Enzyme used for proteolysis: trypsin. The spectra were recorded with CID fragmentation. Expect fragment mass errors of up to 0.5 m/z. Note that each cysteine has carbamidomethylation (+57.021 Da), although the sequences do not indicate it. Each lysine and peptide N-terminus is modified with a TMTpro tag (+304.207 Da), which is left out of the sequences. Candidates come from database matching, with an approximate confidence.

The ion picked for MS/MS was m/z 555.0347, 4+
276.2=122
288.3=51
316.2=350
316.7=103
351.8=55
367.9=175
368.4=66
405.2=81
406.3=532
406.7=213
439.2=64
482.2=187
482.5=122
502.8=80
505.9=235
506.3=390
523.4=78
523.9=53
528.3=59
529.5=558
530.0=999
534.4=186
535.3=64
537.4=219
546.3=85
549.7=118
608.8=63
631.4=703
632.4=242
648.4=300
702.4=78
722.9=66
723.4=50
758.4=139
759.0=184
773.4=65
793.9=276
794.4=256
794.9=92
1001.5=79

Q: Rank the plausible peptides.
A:
1. GRRPSQDDVEAAPEETR	confident

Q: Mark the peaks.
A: 276.2: y2 +TR; 405.2: y3 +E; 534.4: y4 +E; 631.4: y5 +P; 316.2: y5++; 702.4: y6 +A; 351.8: y6++; 773.4: y7 +A; 1001.5: y9 +VE; 608.8: b8++; 406.3: b8+++; 722.9: b10++ +VE; 482.5: b10+++; 758.4: b11++ +A; 506.3: b11+++; 793.9: b12++ +A; 530.0: b12+++; 648.4: b15+++ +PEE; 535.3: y4 isotope; 632.4: y5 isotope

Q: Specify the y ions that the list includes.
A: y2, y3, y4, y5, y6, y7 and y9.

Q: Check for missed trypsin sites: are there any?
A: 1 (after R2).

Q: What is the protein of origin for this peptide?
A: ATP-dependent DNA helicase Q4 (RECQL4, O94761), residues 23 to 39.